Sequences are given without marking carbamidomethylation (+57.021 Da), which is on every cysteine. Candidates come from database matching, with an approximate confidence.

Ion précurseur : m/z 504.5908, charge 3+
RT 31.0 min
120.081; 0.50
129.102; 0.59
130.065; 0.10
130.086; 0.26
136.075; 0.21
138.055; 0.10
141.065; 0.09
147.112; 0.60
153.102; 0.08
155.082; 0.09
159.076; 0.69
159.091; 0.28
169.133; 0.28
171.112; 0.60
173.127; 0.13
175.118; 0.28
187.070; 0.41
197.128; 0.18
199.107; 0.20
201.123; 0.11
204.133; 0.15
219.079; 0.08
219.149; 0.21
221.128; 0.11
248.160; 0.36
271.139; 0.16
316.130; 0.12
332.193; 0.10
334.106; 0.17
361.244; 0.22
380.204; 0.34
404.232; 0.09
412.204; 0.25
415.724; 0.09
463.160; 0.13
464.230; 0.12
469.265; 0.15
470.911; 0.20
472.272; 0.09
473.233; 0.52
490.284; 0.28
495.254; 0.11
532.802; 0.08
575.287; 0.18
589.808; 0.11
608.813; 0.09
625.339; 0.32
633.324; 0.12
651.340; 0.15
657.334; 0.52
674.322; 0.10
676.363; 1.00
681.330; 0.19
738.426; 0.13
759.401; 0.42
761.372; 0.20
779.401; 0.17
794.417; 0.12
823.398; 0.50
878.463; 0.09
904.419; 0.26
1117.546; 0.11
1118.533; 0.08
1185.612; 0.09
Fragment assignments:
147.112,y1 +K
204.133,y2 +G
332.193,y3 +Q
495.254,y4 +Y
681.330,y5 +W
794.417,y6 +I
1117.546,y9 +EGH
608.813,y10++ +V
657.334,y11++ +P
470.911,y12+++ +P
199.107,b2 +TP
129.102,y1-H2O
130.086,y1-NH3
674.322,b12-H2O++
171.112,a2
136.075,imm. Y
159.091,imm. W
Possible peptides: {"TPPVEGHIWYQGK": "almost certain"}
Mods: none | Elemental formula: C71H102N18O19 | Calculated mass: 1510.7569 Da | Precursor error: -4.2 ppm | Share of listed intensity explained: 30% | Backbone bonds with an ion: 10 of 12 | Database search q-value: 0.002 | From protein: Glutamine/asparagine-rich protein mdt-30 (mdt-30, P34428) | Position in protein: 395-407 | Species: Caenorhabditis elegans | Measured neutral mass: 1510.751 Da

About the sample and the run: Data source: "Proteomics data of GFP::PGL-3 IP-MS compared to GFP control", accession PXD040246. The sample derives from Caenorhabditis elegans. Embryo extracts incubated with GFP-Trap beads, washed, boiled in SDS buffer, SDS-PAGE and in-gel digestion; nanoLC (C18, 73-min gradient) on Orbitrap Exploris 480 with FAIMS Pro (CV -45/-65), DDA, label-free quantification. Proteolysis was carried out with trypsin. Tandem mass spectra were obtained on Orbitrap Exploris 480 by means of HCD fragmentation.